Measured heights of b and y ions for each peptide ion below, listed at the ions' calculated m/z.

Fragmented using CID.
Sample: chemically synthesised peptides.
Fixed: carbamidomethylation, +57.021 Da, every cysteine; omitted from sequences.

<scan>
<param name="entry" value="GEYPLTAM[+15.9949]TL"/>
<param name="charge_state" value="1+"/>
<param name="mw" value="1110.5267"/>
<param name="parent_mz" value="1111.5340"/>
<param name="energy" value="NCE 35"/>
<moz>980.439 925.470 879.392 762.407 732.356 661.319 560.271 552.270 451.222 380.185</moz>
<y>0.410 0.400 0.330 1.000 0.300 0.120 0.010 0.110 0.020 0.030</y>
<ann>"b9" "y8" "b8" "y7" "b7" "b6" "b5" "y5" "y4" "y3"</ann>
</scan>

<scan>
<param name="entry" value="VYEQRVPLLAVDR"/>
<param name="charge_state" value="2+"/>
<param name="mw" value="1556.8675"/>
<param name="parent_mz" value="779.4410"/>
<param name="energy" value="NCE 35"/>
<moz>1383.763 1268.736 1169.668 1098.631 1038.642 985.547 882.541 783.472 729.907 692.385 686.420 676.341 648.375 634.872 585.338 583.854 573.336 549.819 520.240 460.251 441.774 392.182 389.214 290.146 263.139</moz>
<y>0.560 0.050 0.100 0.100 0.010 0.070 0.260 0.320 0.070 0.020 0.050 0.210 0.080 0.020 0.030 1.000 0.050 0.030 0.040 0.060 0.020 0.020 0.030 0.020 0.020</y>
<ann>"b12" "b11" "b10" "b9" "y9" "b8" "y8" "y7" "y12 2+" "b12 2+" "y6" "b5" "y11 2+" "b11 2+" "b10 2+" "y10 2+" "y5" "b9 2+" "b4" "y4" "y8 2+" "b3" "y3" "y2" "b2"</ann>
</scan>

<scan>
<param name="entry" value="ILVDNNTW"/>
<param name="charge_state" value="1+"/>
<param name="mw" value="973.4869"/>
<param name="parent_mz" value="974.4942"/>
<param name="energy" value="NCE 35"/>
<moz>861.410 770.404 748.326 669.357 649.258 555.314 534.231 441.271 326.244</moz>
<y>0.110 1.000 0.493 0.479 0.301 0.164 0.137 0.055 0.041</y>
<ann>"y7" "b7" "y6" "b6" "y5" "b5" "y4" "b4" "b3"</ann>
</scan>

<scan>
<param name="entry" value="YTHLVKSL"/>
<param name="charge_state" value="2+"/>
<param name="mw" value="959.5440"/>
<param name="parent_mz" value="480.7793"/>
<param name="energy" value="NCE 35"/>
<moz>829.457 797.488 742.425 696.440 614.330 559.381 515.261 446.297 415.232 402.177 399.248 371.716 348.724 347.229 265.118 219.134</moz>
<y>0.102 0.017 0.186 0.186 0.271 0.169 0.153 0.271 0.712 0.339 0.153 0.051 1.000 0.186 0.085 0.322</y>
<ann>"b7" "y7" "b6" "y6" "b5" "y5" "b4" "y4" "b7 2+" "b3" "y7 2+" "b6 2+" "y6 2+" "y3" "b2" "y2"</ann>
</scan>

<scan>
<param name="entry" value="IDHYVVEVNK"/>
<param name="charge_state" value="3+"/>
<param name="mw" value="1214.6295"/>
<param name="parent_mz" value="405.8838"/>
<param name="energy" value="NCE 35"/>
<moz>856.420 727.377 687.404 628.309 588.335 551.780 535.269 529.241 494.267 489.267 478.248 428.714 425.737 366.177 364.192 360.224 344.205 314.658 294.671 261.156 245.137 229.118 183.592 180.616 147.113</moz>
<y>0.030 0.090 0.020 0.490 0.450 0.370 0.020 0.050 0.050 1.000 0.010 0.080 0.020 0.050 0.210 0.380 0.020 0.180 0.330 0.050 0.040 0.050 0.030 0.020 0.020</y>
<ann>"b7" "b6" "y6" "b5" "y5" "y9 2+" "b9 2+" "b4" "y8 2+" "y4" "b8 2+" "b7 2+" "y7 2+" "b3" "b6 2+" "y3" "y6 2+" "b5 2+" "y5 2+" "y2" "y4 2+" "b2" "b3 2+" "y3 2+" "y1"</ann>
</scan>

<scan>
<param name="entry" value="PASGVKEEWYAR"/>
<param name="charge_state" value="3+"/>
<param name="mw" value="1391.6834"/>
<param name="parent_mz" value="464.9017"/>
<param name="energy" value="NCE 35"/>
<moz>853.384 724.341 669.357 648.323 612.804 595.299 574.275 569.288 540.314 492.743 491.243 427.196 412.219 409.219 399.703 335.182 313.151 298.153 256.129 246.156 175.119 169.097</moz>
<y>0.040 0.050 0.010 0.590 1.000 0.100 0.020 0.120 0.050 0.020 0.050 0.060 0.070 0.140 0.060 0.020 0.020 0.020 0.020 0.040 0.010 0.090</y>
<ann>"y6" "y5" "b7" "y11 2+" "y10 2+" "y4" "b10 2+" "y9 2+" "b6" "b9 2+" "y7 2+" "y6 2+" "b5" "y3" "b8 2+" "b7 2+" "b4" "y4 2+" "b3" "y2" "y1" "b2"</ann>
</scan>

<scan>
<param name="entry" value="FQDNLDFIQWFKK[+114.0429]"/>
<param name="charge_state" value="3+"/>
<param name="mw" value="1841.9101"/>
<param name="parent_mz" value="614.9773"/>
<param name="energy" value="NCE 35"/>
<moz>1307.605 1121.526 1110.609 993.468 963.541 880.384 850.457 848.428 791.888 784.399 733.315 726.885 722.398 669.864 618.288 555.808 536.319 505.204 482.274 425.732 391.161 389.251 361.703 276.134 261.156</moz>
<y>0.020 0.140 0.020 0.120 0.040 0.480 0.560 0.160 0.010 0.720 0.260 0.040 1.000 0.050 0.030 0.210 0.520 0.040 0.120 0.120 0.040 0.200 0.080 0.160 0.020</y>
<ann>"b10" "b9" "y7" "b8" "y6" "b7" "y5" "y12 2+" "b12 2+" "y11 2+" "b6" "y10 2+" "y4" "y9 2+" "b5" "y7 2+" "y3" "b4" "y6 2+" "y5 2+" "b3" "y2" "y4 2+" "b2" "y1"</ann>
</scan>

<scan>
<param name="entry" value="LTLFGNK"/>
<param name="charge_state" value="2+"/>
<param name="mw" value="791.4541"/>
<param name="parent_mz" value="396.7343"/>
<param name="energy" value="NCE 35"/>
<moz>679.377 578.330 475.292 465.246 328.223 318.177 289.668 215.139</moz>
<y>0.150 1.000 0.040 0.290 0.010 0.110 0.040 0.340</y>
<ann>"y6" "y5" "b4" "y4" "b3" "y3" "y5 2+" "b2"</ann>
</scan>

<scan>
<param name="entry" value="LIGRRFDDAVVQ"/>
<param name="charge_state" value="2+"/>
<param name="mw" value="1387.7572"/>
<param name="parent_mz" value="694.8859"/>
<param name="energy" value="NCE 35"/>
<moz>1242.695 973.521 949.474 858.494 638.344 621.851 596.399 581.802 572.317 522.783 487.264 440.298 429.751 372.237</moz>
<y>0.030 0.030 0.010 0.060 0.010 0.290 0.020 0.020 0.240 0.110 1.000 0.010 0.610 0.010</y>
<ann>"b11" "b8" "y8" "b7" "y11 2+" "b11 2+" "b5" "y10 2+" "b10 2+" "b9 2+" "b8 2+" "b4" "b7 2+" "b6 2+"</ann>
</scan>

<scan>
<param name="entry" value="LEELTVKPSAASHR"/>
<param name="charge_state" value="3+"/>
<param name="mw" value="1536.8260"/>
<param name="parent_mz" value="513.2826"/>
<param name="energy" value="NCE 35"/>
<moz>853.464 813.472 725.369 712.878 685.377 648.357 628.316 613.835 586.308 583.836 541.284 527.294 499.282 485.261 476.770 470.247 455.766 427.236 407.239 399.210 372.177 363.188 312.178 243.134 235.627 200.109 175.119</moz>
<y>0.020 0.020 0.110 0.170 0.040 1.000 0.020 0.010 0.080 0.240 0.020 0.250 0.020 0.110 0.120 0.040 0.030 0.080 0.020 0.040 0.090 0.110 0.020 0.190 0.010 0.010 0.030</y>
<ann>"y8" "b7" "y7" "y13 2+" "b6" "y12 2+" "y6" "b12 2+" "b5" "y11 2+" "y5" "y10 2+" "b9 2+" "b4" "y9 2+" "y4" "b8 2+" "y8 2+" "b7 2+" "y3" "b3" "y7 2+" "y2" "b2" "y4 2+" "y3 2+" "y1"</ann>
</scan>